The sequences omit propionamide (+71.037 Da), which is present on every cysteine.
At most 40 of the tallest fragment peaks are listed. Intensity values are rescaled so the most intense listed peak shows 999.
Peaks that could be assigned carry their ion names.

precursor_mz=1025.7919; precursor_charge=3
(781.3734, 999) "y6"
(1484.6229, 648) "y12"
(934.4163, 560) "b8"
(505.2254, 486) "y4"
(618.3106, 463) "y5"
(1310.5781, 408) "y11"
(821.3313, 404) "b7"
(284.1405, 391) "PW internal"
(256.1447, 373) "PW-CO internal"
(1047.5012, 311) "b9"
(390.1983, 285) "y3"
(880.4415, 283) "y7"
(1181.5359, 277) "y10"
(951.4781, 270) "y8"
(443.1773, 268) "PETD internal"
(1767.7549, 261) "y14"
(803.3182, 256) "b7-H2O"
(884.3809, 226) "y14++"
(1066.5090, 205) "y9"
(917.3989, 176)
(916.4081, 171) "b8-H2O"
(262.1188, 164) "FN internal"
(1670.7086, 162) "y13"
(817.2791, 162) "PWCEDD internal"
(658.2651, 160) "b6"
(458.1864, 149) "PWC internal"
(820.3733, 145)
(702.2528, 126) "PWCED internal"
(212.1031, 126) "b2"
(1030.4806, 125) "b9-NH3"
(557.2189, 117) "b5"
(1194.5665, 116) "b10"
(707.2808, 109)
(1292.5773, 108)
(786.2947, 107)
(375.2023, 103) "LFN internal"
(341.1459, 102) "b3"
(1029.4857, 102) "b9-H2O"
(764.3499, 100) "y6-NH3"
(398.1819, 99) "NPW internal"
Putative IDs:
1. NPETDTYILFNPWCEDDAVYLDNEK (firm)
Molecular formula: C137H195N31O48S; Monoisotopic mass: 3074.3491 Da; Precursor error: +1.5 ppm; Intensity explained: 94%; Bonds covered: 20 of 24; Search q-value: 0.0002; Source protein: Coagulation factor XIII A chain (F13A1, P00488); Protein positions: 176-200; Order not fixed by the main ion series: N1-P2, T4-D5, N23-K25

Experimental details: Species of origin: Homo sapiens. Conditions of this sample: material: cerebral thrombus; clinical group: acute ischemic stroke with large vessel occlusion; treatment: mechanical thrombectomy; extract: gel portion 130-40 kDa, in-gel tryptic digest. Proteolysis was carried out with trypsin. Acquisition details: instrument Q Exactive, fragmentation HCD.